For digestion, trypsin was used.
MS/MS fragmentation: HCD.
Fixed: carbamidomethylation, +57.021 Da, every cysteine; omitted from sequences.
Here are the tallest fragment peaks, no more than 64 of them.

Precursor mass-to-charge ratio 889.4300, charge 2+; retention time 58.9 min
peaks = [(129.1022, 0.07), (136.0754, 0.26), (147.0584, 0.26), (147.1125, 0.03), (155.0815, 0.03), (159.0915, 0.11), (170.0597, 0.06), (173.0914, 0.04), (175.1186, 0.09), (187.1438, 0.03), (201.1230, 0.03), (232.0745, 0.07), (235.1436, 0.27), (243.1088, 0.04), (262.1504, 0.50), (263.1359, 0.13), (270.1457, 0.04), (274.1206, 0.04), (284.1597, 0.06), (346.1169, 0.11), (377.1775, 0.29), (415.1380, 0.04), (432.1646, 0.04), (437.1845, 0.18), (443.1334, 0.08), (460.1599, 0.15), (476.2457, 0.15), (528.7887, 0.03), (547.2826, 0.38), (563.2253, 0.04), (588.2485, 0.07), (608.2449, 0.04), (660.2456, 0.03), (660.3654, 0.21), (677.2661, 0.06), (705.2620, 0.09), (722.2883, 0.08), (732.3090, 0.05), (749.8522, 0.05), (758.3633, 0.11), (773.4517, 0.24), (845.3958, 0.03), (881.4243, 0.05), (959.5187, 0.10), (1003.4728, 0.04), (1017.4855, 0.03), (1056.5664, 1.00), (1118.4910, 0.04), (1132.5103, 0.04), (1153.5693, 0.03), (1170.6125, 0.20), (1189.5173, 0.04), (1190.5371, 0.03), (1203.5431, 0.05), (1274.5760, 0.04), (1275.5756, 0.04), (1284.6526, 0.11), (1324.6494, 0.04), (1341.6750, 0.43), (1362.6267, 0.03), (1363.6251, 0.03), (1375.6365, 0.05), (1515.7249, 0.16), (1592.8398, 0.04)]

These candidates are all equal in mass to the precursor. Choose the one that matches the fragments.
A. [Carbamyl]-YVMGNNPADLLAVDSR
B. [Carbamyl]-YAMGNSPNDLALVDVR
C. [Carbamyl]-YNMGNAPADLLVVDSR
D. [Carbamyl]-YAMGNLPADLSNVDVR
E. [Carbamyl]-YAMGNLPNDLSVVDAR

Candidate A. Counting the matched b and y ions gives 17 for A, 1 for B, 5 for C, 1 for D and 2 for E.

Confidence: almost certain
Matched peaks:
1056.57 y10
262.15 y2
1341.68 y13
547.28 y5
377.18 y3
136.08 imm(Y)
773.45 y7
660.37 y6
1170.61 y11
437.18 b3
476.25 y4
1284.65 y12
959.52 y9
705.26 b6-17
175.12 y1
722.29 b6
1118.49 b10
608.24 b5
1324.65 y13-17
528.79 y10^2